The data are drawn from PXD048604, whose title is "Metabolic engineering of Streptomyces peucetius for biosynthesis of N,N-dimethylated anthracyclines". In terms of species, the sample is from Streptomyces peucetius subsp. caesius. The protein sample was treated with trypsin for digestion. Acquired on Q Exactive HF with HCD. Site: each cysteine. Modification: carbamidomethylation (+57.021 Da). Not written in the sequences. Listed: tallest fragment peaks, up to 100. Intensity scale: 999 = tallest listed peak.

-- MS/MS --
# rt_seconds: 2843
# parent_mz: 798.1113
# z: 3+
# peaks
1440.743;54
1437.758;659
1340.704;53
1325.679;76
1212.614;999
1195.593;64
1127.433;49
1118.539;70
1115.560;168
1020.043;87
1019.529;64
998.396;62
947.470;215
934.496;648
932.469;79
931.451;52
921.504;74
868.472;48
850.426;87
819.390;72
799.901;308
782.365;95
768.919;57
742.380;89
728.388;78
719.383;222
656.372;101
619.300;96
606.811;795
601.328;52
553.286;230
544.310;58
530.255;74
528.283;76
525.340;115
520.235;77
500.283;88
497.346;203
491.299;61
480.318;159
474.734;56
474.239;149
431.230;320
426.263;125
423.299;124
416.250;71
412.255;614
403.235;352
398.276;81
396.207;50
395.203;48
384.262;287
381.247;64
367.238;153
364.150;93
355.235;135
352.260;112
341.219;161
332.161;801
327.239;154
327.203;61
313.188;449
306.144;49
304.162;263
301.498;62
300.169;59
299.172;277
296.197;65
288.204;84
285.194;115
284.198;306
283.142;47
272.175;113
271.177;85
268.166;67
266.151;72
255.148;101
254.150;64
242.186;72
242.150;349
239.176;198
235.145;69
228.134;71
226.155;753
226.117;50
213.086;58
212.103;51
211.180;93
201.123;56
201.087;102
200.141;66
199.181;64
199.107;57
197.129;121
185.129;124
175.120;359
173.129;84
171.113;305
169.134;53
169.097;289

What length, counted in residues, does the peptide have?
A total of 24 residues.

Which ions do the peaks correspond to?
175.120 (y1), 553.286 (y5), 850.426 (y8), 947.470 (y9), 474.239 (y9^2), 1115.560 (y11), 1212.614 (y12), 606.811 (y12^2), 1340.704 (y13), 1437.758 (y14), 719.383 (y14^2), 768.919 (y15^2), 934.496 (y18^2), 171.113 (b2), 284.198 (b3), 355.235 (b4), 412.255 (b5), 525.340 (b6), 1195.593 (y12-NH3), 327.239 (a4), 384.262 (a5), 497.346 (a6), 242.150 (LAG internal), 266.151 (PPA internal), 268.166 (GIP internal), 332.161 (PAY internal), 341.219 (VLAG internal), 431.230 (PAYV internal), 491.299 (PKPPA internal), 528.283 (PAYVP internal)

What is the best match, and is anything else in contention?
AVLAGIPAYVPKPPAPPAEGPSHR, firm, 99%

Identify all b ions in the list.
b2, b3, b4, b5 and b6.

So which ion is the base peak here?
m/z 1212.614 is identified as y12, representing the last 12 residues (PPAPPAEGPSHR), charge 1+.